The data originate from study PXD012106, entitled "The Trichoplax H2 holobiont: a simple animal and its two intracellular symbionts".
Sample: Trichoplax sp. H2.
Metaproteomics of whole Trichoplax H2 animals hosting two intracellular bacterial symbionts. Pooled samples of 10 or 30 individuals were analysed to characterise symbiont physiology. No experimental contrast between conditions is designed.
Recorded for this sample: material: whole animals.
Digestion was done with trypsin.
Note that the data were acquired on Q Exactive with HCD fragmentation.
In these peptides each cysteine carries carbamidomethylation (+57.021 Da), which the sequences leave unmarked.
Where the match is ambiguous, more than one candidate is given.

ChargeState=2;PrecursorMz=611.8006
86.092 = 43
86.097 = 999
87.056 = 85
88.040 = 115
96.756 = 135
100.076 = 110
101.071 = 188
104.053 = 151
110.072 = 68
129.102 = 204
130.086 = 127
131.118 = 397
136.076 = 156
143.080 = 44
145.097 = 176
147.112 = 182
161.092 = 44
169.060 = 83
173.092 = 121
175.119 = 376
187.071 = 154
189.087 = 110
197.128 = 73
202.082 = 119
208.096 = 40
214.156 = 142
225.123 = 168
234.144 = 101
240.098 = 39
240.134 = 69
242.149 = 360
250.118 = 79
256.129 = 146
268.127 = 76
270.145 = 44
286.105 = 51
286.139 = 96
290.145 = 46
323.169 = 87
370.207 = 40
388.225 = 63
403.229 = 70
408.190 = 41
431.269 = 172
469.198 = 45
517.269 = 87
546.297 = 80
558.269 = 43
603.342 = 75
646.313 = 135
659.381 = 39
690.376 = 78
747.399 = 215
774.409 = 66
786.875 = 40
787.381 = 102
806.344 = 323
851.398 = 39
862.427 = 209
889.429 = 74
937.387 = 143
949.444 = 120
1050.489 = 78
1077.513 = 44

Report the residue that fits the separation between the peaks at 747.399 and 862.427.
The residue matching the gap of 115.028 is aspartate (D), residue mass 115.027.

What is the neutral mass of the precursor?
Subtract 1.00728 from the m/z and multiply the result by 2: 1221.587 Da.

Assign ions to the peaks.
| m/z | ion |
|---|---|
| 175.12 | y1+ |
| 290.15 | y2+ |
| 403.23 | y3+ |
| 603.34 | y5+ |
| 690.38 | y6+ |
| 747.40 | y7+ |
| 862.43 | y8+ |
| 173.09 | b2+ |
| 256.13 | b3-H2O+ |
| 145.10 | a2+ |
| 86.10 | imm L/I |
| 88.04 | imm D |

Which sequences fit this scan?
1. ATTSDGSSILDR 99%

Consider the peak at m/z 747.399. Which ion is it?
Ion y7+ is the peak at m/z 747.399: the last 7 residues (GSSILDR), charge 1+.

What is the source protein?
COP9 signalosome complex subunit 4 (TRIADDRAFT_20213, B3RJ44, Trichoplax adhaerens), residues 291 to 302.

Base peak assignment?
The annotation at m/z 86.097 is imm L/I, which stands for the immonium ion of leucine or isoleucine.